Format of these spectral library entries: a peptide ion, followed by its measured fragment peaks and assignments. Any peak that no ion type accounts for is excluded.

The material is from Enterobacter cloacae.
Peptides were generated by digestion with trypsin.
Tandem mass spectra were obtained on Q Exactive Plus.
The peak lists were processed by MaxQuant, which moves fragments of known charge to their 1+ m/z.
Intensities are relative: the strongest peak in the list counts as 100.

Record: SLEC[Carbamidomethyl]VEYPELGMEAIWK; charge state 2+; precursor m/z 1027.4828
159.092	6	imm(W)
173.129	13	a2
201.124	14	b2
227.103	2	int(PE)
229.118	3	int(VE)
232.112	6	int(C[Carbamidomethyl]V-CO)
243.134	2	int(LE)
260.107	6	int(C[Carbamidomethyl]V)
272.070	4	int(EC[Carbamidomethyl]-H2O)
290.081	9	int(EC[Carbamidomethyl])
312.156	4	b3-H2O
330.167	10	b3
333.193	11	y2
340.188	3	int(PEL)
371.139	6	int(EC[Carbamidomethyl]V-H2O)
389.150	16	int(EC[Carbamidomethyl]V)
403.165	3	int(LEC[Carbamidomethyl])
446.279	3	y3
472.185	3	b4-H2O
490.197	10	b4
502.235	5	int(LEC[Carbamidomethyl]V)
517.314	8	y4
518.193	3	int(EC[Carbamidomethyl]VE)
528.247	3	int(PELGM)
552.216	2	int(C[Carbamidomethyl]VEY)
561.273	4	a5
571.254	5	b5-H2O
589.265	6	b5
646.360	5	y5
657.293	7	int(PELGME)
690.312	3	a6
700.301	5	b6-H2O
718.308	6	b6
777.400	3	y6
834.420	14	y7
863.368	2	b7-H2O
881.373	2	b7
947.505	8	y8
1076.546	3	y9
1155.587	3	y10-H2O
1173.600	100	y10
1319.630	2	y11-NH3
1336.663	37	y11
1447.696	6	y12-H2O
1465.705	33	y12
1564.776	13	y13
1724.803	4	y14
ID confidence: very high

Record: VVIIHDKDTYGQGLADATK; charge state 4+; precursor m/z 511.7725
147.113	53	y1
171.150	70	a2
199.145	39	b2
242.151	13	int(GLA)
248.161	21	y2
312.230	6	b3
319.197	27	y3
359.159	6	int(DKD)
434.228	27	y4
502.783	41	b9-NH3++
505.263	100	y5
618.355	16	y6
675.366	60	y7
810.383	13	y15++
860.439	8	y9
1021.560	82	b9
ID confidence: very high

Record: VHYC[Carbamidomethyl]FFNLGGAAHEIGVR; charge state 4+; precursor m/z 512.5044
158.093	3	y1-NH3
175.119	18	y1
186.088	8	int(GGA)
200.140	11	int(NL-CO)
209.104	4	int(AH)
228.135	5	int(NL)
237.135	17	b2
239.115	4	int(HE-CO)
262.120	6	int(FN)
267.107	3	int(HE)
301.131	3	int(HY)
324.102	4	int(YC[Carbamidomethyl])
331.210	13	y3
400.198	19	b3
444.295	23	y4
532.235	5	a4
555.326	3	y5-H2O
560.229	27	b4
573.336	41	y5
597.328	4	y12++
608.231	3	int(HYC[Carbamidomethyl]F)
679.304	22	a5
707.298	34	b5
710.396	72	y6
781.433	37	y7
826.370	5	a6
852.468	11	y8
854.364	11	b6
909.492	34	y9
948.505	5	y10-H2O
966.515	100	y10
1079.599	19	y11
1176.615	23	y12-NH3
ID confidence: very high

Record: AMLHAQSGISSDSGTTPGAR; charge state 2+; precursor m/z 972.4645
223.156	7	int(LH-CO)
251.151	8	int(LH)
400.234	17	y4
425.234	23	a4
453.231	37	b4
496.275	8	a5
501.283	9	y5
524.268	61	b5
652.327	16	b6
746.383	43	y8
871.428	10	y18++
963.954	10	parent-NH3++
1035.468	31	y11
1205.581	49	y13
1292.602	72	y14
1403.630	12	y15-NH3
1420.683	69	y15
1491.718	49	y16
1628.771	100	y17
ID confidence: very high